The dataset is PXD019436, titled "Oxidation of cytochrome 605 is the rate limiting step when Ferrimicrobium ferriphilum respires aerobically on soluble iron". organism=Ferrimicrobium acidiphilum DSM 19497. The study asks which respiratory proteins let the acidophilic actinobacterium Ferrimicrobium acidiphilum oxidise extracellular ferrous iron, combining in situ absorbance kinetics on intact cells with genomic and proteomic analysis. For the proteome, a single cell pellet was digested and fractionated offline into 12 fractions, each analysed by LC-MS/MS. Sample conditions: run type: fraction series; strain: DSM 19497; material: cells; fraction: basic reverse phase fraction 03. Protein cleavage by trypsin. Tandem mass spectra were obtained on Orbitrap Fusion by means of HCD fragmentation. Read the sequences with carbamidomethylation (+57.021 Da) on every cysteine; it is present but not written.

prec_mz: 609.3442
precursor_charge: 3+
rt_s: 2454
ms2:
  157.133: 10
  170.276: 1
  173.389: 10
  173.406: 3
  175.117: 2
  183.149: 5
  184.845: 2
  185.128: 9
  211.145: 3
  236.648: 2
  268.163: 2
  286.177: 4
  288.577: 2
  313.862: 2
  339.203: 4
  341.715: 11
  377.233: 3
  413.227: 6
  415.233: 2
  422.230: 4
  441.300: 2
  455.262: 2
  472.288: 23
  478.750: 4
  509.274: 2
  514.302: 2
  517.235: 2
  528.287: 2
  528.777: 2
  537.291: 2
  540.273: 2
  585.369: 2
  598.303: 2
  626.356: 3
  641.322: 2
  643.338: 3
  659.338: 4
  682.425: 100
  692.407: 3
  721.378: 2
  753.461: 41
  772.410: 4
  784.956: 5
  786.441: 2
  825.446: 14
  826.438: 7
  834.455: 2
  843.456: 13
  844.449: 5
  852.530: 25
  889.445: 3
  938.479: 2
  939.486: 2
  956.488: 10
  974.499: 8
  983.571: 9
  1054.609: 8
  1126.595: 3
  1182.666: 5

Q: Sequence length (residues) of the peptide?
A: Length: 18 residues.

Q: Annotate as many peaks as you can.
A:
- a2, 157.13
- y1, 175.12
- PL-CO internal, 183.15
- b2, 185.13
- PL internal, 211.15
- y4(2+), 236.65
- b3-H2O, 268.16
- b3, 286.18
- b4-H2O, 339.20
- y6(2+), 341.72
- y7(2+), 377.23
- y4-NH3, 455.26
- y4, 472.29
- y5, 585.37
- b7-H2O, 626.36
- y6, 682.43
- y7, 753.46
- b8, 772.41
- b9-H2O, 825.45
- b9-NH3, 826.44
- b9, 843.46
- y8, 852.53
- b10-H2O, 956.49
- b10, 974.50
- y9, 983.57
- y10, 1054.61
- b12-H2O, 1126.60
- y11, 1182.67

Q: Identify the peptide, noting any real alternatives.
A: ALTATSVQAMVAPLPLSR
Certainty: 0.99

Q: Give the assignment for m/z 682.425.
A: The signal at m/z 682.425 corresponds to y6, namely the last 6 residues (PLPLSR), charge 1+.

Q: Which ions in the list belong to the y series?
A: y1, y4, y5, y6, y7, y8, y9, y10 and y11.